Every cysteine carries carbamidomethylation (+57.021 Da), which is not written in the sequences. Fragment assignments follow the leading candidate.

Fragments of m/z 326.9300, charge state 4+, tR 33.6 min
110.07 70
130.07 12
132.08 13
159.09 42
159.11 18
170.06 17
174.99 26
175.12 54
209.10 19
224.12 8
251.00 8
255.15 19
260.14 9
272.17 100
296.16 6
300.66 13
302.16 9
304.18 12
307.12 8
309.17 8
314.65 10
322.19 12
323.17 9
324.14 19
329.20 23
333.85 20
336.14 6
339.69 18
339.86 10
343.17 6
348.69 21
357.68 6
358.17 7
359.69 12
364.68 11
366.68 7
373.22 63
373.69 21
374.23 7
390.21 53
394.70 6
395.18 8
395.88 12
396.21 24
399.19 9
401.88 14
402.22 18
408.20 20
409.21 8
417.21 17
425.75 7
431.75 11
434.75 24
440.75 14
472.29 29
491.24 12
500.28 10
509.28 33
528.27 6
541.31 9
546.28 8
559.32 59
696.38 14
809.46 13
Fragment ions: 272.17: y2; 110.07: imm. H; 373.22: y3; 559.32: y5; 175.12: y1; 159.09: imm. W; 509.28: y9(2+); 472.29: y4; 348.69: y6(2+); 373.69: b6(2+); 408.20: b7-18(2+); 324.14: internal WH; 255.15: y2-17; 209.10: internal HA; 339.69: y6-18(2+); 402.22: y10(3+) M+1; 417.21: b7(2+); 401.88: y10(3+); 696.38: y6; 440.75: y8(2+); 809.46: y7; 322.19: internal HAL; 431.75: y8-18(2+); 364.68: b6-18(2+); 339.86: y9(3+); 500.28: y9-18(2+); 260.14: a2; 541.31: y5-18; 395.18: internal WHA; 296.16: b5-18(2+)
Possible sequences: {"TWHALHSVTPR": "90%"}
Molecular formula: C59H89N19O15
Explained intensity: 64%
Protein match: GAS2-like protein 1 (GAS2L1, Q99501)
Organism: Homo sapiens
Measured neutral mass: 1303.691 Da

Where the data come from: Source species: Homo sapiens. The method of fragmentation was HCD.